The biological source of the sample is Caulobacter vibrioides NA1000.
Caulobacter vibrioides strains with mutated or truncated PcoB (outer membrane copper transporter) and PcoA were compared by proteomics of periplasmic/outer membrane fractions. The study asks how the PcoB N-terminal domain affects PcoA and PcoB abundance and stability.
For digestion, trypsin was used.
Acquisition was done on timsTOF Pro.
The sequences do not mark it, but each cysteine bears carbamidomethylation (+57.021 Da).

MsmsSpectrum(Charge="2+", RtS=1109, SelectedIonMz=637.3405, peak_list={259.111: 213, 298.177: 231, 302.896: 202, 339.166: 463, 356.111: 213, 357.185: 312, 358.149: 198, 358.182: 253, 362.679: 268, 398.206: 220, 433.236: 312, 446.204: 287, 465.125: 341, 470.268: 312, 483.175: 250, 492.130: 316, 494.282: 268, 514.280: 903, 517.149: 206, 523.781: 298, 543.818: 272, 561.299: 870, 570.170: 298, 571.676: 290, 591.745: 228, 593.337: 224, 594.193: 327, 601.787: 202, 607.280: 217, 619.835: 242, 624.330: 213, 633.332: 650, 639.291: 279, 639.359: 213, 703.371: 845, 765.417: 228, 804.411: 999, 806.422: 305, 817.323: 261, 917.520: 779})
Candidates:
  EVQITAAGAAGSAK (prob. 0.80)
  something else (prob. 0.20)
Ions assigned:
433.24 → y5
561.30 → y7
703.37 → y9
804.41 → y10
917.52 → y11
470.27 → b4
514.28 → y12-18^2+
339.17 → b3-18
624.33 → b6-18